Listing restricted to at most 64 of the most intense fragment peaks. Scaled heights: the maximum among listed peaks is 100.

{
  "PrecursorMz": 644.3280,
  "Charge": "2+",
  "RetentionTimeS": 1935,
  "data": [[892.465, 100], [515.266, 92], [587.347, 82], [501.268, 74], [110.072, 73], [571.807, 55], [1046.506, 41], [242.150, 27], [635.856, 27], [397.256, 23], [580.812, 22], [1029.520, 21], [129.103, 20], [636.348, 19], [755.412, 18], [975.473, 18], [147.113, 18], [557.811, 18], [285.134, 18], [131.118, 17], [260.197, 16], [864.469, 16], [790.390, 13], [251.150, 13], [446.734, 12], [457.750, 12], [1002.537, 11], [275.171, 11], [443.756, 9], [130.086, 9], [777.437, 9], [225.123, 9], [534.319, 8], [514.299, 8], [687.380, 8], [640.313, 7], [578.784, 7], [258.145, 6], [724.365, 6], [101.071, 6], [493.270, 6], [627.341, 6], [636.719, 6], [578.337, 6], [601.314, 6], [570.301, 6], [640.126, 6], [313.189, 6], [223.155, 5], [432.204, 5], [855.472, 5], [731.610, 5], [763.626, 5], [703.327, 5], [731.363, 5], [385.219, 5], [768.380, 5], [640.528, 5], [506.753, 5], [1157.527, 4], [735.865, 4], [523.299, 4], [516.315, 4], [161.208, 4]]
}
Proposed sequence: IQAGQCGNQIGAK
Confidence in the match: 50%
Not ruled out: LQAGQCGNQIGAK (prob. 50%)
Precursor neutral mass: 1286.641 Da
Labelled peaks for the leading candidate: y1+ (147.113); y3+ (275.171); y5+ (516.315); y7+ (687.380); y8+ (790.390); y10+ (975.473); y11+ (1046.506); b2+ (242.150); b3+ (313.189); y1-H2O+ (129.103); y1-NH3+ (130.086); y3-NH3+ (258.145); b2-NH3+ (225.123); Q immonium (101.071)

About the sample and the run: The analysed material came from Mus musculus. Experimental condition: strain: C57BL/10J; extract: SDS lysate, MED FASP LysC and trypsin digest. The protein sample was treated with trypsin for digestion. Fragment spectra were generated by HCD and measured on Q Exactive HF.